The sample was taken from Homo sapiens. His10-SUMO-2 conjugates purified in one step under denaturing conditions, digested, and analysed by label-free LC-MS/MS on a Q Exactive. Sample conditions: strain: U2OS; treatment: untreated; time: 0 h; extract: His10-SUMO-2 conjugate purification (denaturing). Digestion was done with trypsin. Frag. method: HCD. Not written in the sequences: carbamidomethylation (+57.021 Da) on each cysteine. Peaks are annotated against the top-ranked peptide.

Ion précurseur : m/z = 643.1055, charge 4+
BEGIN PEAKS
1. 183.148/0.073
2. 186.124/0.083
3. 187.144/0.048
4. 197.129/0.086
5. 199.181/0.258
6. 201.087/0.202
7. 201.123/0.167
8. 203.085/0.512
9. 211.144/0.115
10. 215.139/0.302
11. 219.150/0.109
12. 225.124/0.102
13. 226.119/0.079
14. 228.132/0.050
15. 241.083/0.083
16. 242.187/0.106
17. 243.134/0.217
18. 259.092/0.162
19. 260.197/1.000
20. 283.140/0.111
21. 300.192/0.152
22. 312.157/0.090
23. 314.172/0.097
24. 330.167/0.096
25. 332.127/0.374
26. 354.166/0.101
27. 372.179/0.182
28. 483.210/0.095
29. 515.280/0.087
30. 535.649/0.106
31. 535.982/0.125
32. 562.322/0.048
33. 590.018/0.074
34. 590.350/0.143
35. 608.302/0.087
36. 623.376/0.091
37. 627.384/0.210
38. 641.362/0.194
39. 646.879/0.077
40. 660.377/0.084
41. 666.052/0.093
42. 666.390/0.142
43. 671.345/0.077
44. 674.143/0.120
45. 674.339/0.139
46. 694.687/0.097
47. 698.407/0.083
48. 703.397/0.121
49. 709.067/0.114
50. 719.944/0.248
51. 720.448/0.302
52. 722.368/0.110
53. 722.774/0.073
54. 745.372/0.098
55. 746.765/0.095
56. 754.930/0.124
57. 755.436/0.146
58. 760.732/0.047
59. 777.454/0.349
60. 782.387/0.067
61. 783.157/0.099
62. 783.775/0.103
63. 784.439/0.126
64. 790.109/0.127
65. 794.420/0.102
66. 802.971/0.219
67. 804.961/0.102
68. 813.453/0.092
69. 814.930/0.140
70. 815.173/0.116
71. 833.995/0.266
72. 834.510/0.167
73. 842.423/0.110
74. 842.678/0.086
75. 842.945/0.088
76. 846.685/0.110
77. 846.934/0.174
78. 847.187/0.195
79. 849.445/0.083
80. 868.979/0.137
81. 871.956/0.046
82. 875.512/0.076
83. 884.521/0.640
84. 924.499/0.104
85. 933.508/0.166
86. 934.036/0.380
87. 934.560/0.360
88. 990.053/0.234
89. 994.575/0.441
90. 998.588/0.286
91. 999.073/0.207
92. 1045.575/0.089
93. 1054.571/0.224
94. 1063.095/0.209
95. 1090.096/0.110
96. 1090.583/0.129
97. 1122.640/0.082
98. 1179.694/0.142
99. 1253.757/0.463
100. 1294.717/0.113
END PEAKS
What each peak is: y2 = 260.197 | y11 = 1253.757 | y11++ = 627.384 | y13++ = 719.944 | y14++ = 777.454 | y15++ = 833.995 | y16++ = 884.521 | y16+++ = 590.018 | y18+++ = 666.052 | y19++ = 1063.095 | y19+++ = 709.067 | y20+++ = 746.765 | y22+++ = 813.453 | b2 = 203.085 | b3 = 332.127 | y2-H2O = 242.187 | y16-H2O++ = 875.512 | y18-NH3++ = 990.053 | int(EVT-H2O) = 312.157 | int(AEL) = 314.172 | int(EVT) = 330.167 | int(ELE-H2O) = 354.166 | int(ELE) = 372.179 | y16+++ isotope = 590.350 | y18+++ isotope = 666.390 | y13++ isotope = 720.448
Matches:
  MAELEEVTLDGKPLQALRVTDLK (prob. 0.99)
Theoretical neutral mass: 2568.3833 Da | Precursor mass error: +3.7 ppm | Explained intensity: 39% | Source protein: Apoptotic chromatin condensation inducer in the nucleus (ACIN1, Q9UKV3) | Protein positions: 59-81 | Species: Homo sapiens | Stretches of unproven order: E6-V7, G11-K12, P13-D21, L22-K23